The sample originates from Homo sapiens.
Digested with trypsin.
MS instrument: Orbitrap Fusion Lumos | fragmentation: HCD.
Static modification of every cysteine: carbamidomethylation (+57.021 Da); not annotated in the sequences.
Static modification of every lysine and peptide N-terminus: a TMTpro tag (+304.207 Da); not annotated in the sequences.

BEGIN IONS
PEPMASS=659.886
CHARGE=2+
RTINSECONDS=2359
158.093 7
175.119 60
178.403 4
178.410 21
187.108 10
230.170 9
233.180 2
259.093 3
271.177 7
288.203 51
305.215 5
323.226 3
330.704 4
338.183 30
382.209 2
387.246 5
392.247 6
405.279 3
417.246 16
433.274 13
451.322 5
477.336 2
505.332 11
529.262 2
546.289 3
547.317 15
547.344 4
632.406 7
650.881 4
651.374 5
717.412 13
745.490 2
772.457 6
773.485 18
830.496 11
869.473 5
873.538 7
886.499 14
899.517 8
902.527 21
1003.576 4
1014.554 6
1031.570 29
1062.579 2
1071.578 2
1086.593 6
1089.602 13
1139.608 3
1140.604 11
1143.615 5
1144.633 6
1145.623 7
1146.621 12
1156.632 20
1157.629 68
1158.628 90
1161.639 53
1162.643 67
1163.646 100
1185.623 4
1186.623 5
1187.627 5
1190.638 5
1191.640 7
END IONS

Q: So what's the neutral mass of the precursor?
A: 1317.757 Da, from (m/z − 1.00728) × 2.

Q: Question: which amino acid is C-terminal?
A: Arginine (R)

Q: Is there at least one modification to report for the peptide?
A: No, none to report.

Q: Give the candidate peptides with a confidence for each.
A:
#1 QNLIEELR 99%

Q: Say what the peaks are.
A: 175.119 y1+ | 288.203 y2+ | 417.246 y3+ | 546.289 y4+ | 772.457 y6+ | 886.499 y7+ | 433.274 b1+ | 547.317 b2+ | 773.485 b4+ | 902.527 b5+ | 1031.570 b6+ | 158.093 y1-NH3+ | 271.177 y2-NH3+ | 529.262 y4-NH3+ | 869.473 y7-NH3+ | 405.279 a1+ | 632.406 a3+ | 745.490 a4+ | 1003.576 a6+ | 650.881 prec-H2O++ | 651.374 prec-NH3++ | 305.215 cleaved tag

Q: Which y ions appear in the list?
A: y1, y2, y3, y4, y6 and y7.

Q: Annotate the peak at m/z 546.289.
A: m/z 546.289 corresponds to y4+, i.e. the last 4 residues (EELR), charge 1+.

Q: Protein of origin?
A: mRNA turnover protein 4 homolog (MRTO4, Q9UKD2), residues 24 to 31.